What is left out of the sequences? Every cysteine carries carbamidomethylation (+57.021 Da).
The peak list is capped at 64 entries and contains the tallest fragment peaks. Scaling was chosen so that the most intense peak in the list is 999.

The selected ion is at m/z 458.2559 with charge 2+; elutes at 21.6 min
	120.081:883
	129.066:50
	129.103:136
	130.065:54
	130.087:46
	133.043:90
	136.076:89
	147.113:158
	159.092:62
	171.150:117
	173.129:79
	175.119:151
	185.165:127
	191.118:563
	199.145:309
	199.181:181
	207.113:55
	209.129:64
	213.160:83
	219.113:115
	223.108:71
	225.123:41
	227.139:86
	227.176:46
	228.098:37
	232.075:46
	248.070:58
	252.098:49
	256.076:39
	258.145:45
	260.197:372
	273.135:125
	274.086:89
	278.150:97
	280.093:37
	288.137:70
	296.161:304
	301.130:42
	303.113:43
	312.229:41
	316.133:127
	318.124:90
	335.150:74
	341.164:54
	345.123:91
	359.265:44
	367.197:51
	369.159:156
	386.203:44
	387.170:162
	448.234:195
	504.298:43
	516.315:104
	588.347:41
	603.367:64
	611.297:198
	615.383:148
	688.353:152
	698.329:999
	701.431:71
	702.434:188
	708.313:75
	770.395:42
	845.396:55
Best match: NWVLQQK, highly likely
Mods: none | Chemical formula: C42H66N12O11 | Theoretical neutral mass: 914.4974 Da | Precursor mass error: -0.2 ppm | Matched intensity: 11% | Backbone bonds with an ion: 3 of 6 | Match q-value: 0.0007 | Protein match: A-kinase anchor protein 9 (AKAP9, Q99996) | Position in protein: 3479-3485 | Order taken from the database: N1-W2, L4-Q6
Matched peaks: 129.10: y1-H2O, 130.09: y1-NH3, 147.11: y1, 159.09: imm. W, 258.15: y2-NH3, 273.14: a2, 301.13: b2, 386.20: y3-NH3, 516.32: y4, 615.38: y5

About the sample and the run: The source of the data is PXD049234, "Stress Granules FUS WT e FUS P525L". Biological source: Homo sapiens. For digestion, trypsin was used. Acquisition details: instrument Orbitrap Exploris 480, fragmentation HCD.